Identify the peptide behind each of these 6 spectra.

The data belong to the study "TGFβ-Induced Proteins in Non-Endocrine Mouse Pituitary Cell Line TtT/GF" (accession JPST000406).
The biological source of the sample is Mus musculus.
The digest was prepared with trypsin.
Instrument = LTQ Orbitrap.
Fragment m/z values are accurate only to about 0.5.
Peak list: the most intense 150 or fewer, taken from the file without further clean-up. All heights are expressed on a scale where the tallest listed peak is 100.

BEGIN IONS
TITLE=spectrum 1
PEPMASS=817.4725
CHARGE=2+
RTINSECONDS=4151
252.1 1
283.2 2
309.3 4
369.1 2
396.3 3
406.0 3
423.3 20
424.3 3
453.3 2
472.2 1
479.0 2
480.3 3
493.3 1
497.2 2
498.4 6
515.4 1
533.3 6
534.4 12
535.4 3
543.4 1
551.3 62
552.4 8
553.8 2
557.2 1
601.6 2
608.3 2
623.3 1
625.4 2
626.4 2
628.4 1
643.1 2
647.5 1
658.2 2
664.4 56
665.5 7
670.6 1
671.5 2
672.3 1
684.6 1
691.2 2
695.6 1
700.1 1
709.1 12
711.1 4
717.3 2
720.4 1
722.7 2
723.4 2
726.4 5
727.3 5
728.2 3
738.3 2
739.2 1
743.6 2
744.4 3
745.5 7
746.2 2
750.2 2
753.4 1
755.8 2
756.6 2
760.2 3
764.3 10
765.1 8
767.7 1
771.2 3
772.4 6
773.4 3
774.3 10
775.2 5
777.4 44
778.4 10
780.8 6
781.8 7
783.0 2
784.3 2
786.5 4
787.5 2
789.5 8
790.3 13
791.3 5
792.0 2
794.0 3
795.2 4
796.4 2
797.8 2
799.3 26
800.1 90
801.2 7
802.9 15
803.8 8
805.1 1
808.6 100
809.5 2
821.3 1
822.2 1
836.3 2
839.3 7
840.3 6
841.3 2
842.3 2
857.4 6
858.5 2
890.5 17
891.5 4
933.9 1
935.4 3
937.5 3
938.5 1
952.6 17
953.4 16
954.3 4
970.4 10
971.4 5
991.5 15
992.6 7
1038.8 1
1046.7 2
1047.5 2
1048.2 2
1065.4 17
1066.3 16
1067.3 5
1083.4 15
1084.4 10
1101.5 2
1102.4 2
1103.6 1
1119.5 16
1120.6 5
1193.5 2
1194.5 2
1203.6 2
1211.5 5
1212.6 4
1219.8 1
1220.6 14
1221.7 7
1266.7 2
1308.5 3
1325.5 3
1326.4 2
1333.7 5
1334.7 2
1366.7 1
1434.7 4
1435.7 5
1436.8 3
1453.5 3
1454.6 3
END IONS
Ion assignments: 423.3 (y4) | 551.3 (y5 +Q) | 664.4 (y6 +I) | 777.4 (y7 +L) | 890.5 (y8 +L) | 991.5 (y9 +T) | 1119.5 (y10 +Q) | 1220.6 (y11 +T) | 1333.7 (y12 +L) | 1434.7 (y13 +T) | 744.4 (b7) | 857.4 (b8 +L) | 970.4 (b9 +L) | 533.3 (y5-18) | 1101.5 (y10-18) | 396.3 (b4-18) | 497.2 (b5-18) | 626.4 (b6-17) | 839.3 (b8-18) | 952.6 (b9-18) | 1435.7 (b14-18) | 808.6 (parent-18^2) | 424.3 (y4+i) | 552.4 (y5+i) | 665.5 (y6+i) | 778.4 (y7+i) | 858.5 (b8+i) | 891.5 (y8+i) | 971.4 (b9+i) | 992.6 (y9+i) | 1120.6 (y10+i) | 1221.7 (y11+i) | 1334.7 (y12+i)
Leading candidate: QATLTQTLLIQNGAR[Label:13C(6)] - 99%
Mass error: +3.1 ppm | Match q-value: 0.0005 | Order not fixed by the main ion series: Q1-A2, N12-R15

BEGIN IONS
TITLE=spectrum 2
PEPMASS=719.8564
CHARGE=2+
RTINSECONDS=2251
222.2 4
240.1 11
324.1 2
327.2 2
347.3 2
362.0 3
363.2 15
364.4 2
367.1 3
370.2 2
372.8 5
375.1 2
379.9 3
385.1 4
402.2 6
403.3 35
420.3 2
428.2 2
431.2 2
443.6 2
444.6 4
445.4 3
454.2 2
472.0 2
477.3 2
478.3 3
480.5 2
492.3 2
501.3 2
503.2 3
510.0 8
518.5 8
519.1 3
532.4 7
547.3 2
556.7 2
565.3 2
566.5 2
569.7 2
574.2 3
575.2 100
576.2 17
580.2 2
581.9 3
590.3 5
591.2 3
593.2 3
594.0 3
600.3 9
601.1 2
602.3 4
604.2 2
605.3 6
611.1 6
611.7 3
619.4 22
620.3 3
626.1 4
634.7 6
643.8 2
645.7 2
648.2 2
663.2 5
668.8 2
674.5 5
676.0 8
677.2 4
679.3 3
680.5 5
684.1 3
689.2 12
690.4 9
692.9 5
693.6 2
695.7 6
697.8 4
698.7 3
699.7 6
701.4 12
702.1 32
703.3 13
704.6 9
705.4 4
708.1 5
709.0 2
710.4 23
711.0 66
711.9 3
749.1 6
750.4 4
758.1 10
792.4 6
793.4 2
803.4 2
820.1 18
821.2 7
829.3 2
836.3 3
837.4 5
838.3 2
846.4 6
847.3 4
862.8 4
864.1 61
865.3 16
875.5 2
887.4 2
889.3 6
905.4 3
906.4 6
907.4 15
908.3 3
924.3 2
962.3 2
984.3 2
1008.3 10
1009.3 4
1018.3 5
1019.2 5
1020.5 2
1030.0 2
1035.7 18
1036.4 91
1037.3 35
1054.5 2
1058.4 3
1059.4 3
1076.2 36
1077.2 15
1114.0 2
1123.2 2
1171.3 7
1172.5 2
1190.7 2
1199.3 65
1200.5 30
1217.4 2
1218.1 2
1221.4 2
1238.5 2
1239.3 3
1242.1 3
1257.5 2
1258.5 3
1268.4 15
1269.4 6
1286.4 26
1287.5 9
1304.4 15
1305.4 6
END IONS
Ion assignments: 240.1 (y2 +SK[Label:13C(6)]) | 403.3 (y3 +Y) | 864.1 (y7) | 1076.2 (y9 +PD) | 676.0 (y11^2 +IR[Label:13C(6)]) | 363.2 (b3 +SIR[Label:13C(6)]) | 575.2 (b5 +PD) | 689.2 (b6 +N) | 820.1 (b7 +M) | 907.4 (b8 +S) | 1036.4 (b9 +E) | 1199.3 (b10 +Y) | 600.3 (b10^2) | 1286.4 (b11 +S) | 962.3 (y8-17) | 1058.4 (y9-18) | 1221.4 (y10-17) | 889.3 (b8-18) | 1018.3 (b9-18) | 1019.2 (b9-17) | 1268.4 (b11-18) | 1008.3 (a9) | 619.4 (y5 or y10^2) | 711.0 (parent-18^2) | 364.4 (b3+i) | 576.2 (b5+i) | 821.2 (b7+i) | 865.3 (y7+i) | 908.3 (b8+i) | 1037.3 (b9+i) | 1077.2 (y9+i) | 1200.5 (b10+i) | 1287.5 (b11+i)
Leading candidate: SIR[Label:13C(6)]PDNMSEYSK[Label:13C(6)] - 99%
Mass error: +1.5 ppm | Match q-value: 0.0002 | Order not fixed by the main ion series: I2-R3, P4-D5

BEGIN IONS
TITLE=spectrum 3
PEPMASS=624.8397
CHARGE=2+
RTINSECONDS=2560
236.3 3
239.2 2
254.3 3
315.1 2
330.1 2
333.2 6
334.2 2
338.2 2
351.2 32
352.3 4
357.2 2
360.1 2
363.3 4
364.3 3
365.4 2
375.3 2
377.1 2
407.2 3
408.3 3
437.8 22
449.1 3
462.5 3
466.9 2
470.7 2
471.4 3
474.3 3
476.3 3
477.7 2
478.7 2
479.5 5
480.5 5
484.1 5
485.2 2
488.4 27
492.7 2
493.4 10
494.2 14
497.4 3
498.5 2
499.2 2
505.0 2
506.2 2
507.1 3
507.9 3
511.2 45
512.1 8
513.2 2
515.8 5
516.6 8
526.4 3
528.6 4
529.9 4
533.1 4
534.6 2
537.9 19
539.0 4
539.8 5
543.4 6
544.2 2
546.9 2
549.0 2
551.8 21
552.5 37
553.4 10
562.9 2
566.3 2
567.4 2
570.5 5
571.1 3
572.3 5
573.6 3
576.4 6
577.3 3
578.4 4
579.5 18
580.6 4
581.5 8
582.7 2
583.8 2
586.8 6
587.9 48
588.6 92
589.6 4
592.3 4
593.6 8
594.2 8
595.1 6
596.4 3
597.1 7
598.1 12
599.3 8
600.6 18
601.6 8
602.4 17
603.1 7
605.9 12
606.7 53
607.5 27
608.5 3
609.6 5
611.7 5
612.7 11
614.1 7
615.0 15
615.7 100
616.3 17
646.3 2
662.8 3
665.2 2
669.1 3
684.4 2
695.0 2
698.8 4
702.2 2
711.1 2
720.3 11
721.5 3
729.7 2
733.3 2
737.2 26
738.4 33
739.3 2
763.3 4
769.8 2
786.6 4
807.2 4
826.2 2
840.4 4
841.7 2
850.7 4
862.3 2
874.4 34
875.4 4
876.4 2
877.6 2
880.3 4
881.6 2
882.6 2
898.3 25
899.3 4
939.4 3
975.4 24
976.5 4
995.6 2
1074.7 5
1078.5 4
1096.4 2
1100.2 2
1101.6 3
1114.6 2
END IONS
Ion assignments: 351.2 (y3 +PTK[Label:13C(6)]) | 511.2 (y4 +C[Carbamidomethyl]) | 737.2 (y6 +LL) | 874.4 (y7 +H) | 437.8 (y7^2) | 975.4 (y8 +T) | 488.4 (y8^2) | 537.9 (y9^2 +V) | 738.4 (b7) | 898.3 (b8 +C[Carbamidomethyl]) | 1096.4 (b10 +PT) | 880.3 (b8-18) | 1078.5 (b10-18) | 494.2 (b5-18 or y4-17) | 720.3 (b7-18 or y6-17) | 615.7 (parent-18^2) | 352.3 (y3+i) | 739.3 (b7+i) | 875.4 (y7+i) | 899.3 (b8+i) | 976.5 (y8+i)
Leading candidate: SSVTHLLC[Carbamidomethyl]PTK[Label:13C(6)] - 99%
Mass error: +0.7 ppm | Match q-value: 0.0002 | Order not fixed by the main ion series: P9-T10

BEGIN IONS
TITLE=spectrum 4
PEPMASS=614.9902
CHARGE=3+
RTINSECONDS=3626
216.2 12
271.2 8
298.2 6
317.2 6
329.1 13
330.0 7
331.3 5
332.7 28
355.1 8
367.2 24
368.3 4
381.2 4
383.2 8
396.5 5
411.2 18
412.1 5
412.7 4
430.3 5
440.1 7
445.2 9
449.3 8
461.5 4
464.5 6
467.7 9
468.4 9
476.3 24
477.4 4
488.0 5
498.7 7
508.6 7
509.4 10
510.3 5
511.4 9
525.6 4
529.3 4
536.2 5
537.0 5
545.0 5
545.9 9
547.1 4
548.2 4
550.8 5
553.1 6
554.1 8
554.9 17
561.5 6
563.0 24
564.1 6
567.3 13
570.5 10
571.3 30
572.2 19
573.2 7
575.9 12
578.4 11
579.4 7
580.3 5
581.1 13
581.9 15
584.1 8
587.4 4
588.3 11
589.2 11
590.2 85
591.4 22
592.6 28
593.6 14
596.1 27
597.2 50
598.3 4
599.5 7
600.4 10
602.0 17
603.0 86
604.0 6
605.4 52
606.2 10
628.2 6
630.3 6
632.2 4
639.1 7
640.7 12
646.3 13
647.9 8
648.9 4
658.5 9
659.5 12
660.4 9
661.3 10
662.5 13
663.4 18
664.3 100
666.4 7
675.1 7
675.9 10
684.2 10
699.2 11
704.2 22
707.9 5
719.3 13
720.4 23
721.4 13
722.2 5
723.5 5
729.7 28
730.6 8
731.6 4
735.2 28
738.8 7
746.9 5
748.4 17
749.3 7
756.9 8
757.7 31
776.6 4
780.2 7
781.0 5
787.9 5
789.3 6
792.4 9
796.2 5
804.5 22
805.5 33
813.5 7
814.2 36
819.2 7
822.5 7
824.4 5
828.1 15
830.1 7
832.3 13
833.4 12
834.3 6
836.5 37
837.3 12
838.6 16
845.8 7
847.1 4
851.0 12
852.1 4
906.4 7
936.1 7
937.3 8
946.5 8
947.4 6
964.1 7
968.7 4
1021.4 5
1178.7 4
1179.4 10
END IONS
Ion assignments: 367.2 (y3 +TIK[Label:13C(6)]) | 567.3 (y5 +TV) | 792.4 (y7 +QP) | 906.4 (y8 +N) | 1021.4 (y9 +D) | 511.4 (y9^2) | 554.9 (y10^2 +S) | 640.7 (y12^2 +TA) | 684.2 (y13^2 +S) | 757.7 (y14^2 +F) | 814.2 (y15^2 +I) | 329.1 (b3 +SQI) | 476.3 (b4 +F) | 735.2 (b7 +STA) | 822.5 (b8 +S) | 937.3 (b9 +D) | 449.3 (y4-17) | 805.5 (y15-18^2) | 590.2 (b11^2 or y11^2) | 646.3 (b6-18 or y6-18) | 664.3 (y6 or b6) | 1179.4 (b11 or y11) | 368.3 (y3+i) | 477.4 (b4+i)
Leading candidate: SQIFSTASDNQPTVTIK[Label:13C(6)] - 99%
Mass error: +1.2 ppm | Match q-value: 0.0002 | Order not fixed by the main ion series: S1-Q2, T6-A7, Q11-P12, T13-V14, T15-K17

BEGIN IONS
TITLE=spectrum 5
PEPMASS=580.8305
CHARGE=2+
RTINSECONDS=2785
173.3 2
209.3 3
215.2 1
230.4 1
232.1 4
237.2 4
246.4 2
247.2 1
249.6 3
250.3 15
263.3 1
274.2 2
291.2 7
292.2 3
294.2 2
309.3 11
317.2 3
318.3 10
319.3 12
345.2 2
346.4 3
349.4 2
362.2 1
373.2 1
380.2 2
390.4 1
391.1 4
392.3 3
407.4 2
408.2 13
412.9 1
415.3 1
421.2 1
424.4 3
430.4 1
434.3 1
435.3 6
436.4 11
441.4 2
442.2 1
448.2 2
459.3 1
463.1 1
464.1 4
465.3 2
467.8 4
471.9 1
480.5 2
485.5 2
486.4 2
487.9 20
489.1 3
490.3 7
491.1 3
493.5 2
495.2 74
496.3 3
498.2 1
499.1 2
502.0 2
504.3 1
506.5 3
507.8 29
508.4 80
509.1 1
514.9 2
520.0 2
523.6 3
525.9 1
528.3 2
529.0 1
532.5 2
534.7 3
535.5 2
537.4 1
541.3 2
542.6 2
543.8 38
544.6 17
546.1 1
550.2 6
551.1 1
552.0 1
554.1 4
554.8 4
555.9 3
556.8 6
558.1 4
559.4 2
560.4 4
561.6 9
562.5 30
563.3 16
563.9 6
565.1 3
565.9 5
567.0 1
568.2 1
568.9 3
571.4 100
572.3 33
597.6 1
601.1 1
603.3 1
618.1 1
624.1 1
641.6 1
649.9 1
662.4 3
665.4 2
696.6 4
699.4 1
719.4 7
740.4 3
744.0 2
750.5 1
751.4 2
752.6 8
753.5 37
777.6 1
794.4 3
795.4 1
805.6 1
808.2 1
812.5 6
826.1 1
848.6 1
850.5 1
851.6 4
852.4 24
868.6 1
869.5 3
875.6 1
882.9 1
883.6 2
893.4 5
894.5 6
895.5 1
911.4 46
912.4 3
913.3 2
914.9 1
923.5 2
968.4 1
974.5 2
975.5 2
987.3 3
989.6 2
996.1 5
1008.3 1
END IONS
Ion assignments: 250.3 (y2 +PK[Label:13C(6)]) | 753.5 (y7) | 852.4 (y8 +V) | 495.2 (y9^2 +H) | 309.3 (b3 +NGH) | 408.2 (b4 +V) | 812.5 (b8) | 911.4 (b9 +V) | 291.2 (b3-18) | 391.1 (b4-17) | 448.2 (b5-17) | 560.4 (b6-18) | 794.4 (b8-18) | 893.4 (b9-18) | 894.5 (b9-17) | 380.2 (a4) | 571.4 (parent-18^2) | 895.5 (b9-17+i) | 912.4 (b9+i)
Leading candidate: NGHVGISFVPK[Label:13C(6)] - 99%
Mass error: +1.7 ppm | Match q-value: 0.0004 | Order not fixed by the main ion series: N1-G2, G5-F8, P10-K11

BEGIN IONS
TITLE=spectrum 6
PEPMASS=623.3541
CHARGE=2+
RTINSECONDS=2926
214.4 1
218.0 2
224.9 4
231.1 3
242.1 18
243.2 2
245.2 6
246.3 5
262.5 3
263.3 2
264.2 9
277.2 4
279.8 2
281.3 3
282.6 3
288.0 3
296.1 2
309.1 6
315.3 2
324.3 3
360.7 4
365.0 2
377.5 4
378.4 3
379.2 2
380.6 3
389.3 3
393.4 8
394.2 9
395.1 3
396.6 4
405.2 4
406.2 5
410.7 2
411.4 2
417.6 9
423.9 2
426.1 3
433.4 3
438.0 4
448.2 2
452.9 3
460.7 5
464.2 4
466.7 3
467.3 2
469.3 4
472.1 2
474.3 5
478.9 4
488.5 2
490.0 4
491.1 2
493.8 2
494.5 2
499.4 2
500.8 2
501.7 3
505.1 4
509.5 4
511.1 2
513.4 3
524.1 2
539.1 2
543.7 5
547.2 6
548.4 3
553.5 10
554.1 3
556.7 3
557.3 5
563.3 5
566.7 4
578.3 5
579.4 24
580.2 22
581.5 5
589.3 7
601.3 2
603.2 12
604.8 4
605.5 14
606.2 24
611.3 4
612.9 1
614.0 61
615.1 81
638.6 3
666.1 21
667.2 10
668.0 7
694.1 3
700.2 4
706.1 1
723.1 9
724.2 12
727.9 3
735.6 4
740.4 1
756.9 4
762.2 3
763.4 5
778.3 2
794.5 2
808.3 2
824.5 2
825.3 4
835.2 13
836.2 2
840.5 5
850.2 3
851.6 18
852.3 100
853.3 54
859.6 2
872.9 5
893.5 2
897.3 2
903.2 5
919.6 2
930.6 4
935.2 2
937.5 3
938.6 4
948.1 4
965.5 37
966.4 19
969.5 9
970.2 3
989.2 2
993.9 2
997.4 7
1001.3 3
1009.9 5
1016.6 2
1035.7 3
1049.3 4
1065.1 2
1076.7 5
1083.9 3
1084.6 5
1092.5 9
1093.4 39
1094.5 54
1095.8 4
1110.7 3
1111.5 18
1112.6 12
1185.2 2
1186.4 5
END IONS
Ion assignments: 394.2 (y3 +LQK[Label:13C(6)]) | 840.5 (y7) | 969.5 (y8 +E) | 277.2 (b2 +R[Label:13C(6)]N) | 406.2 (b3 +E) | 553.5 (b4 +F) | 666.1 (b5 +L) | 723.1 (b6 +G) | 852.3 (b7 +E) | 965.5 (b8 +L) | 1093.4 (b9 +Q) | 264.2 (y2-17) | 835.2 (b7-17) | 614.0 (parent-18^2) | 615.1 (parent-17^2) | 395.1 (y3+i) | 667.2 (b5+i) | 836.2 (b7-17+i) | 853.3 (b7+i) | 966.4 (b8+i)
Leading candidate: R[Label:13C(6)]NEFLGELQK[Label:13C(6)] - 99%
Mass error: +1.6 ppm | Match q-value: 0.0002 | Order not fixed by the main ion series: R1-N2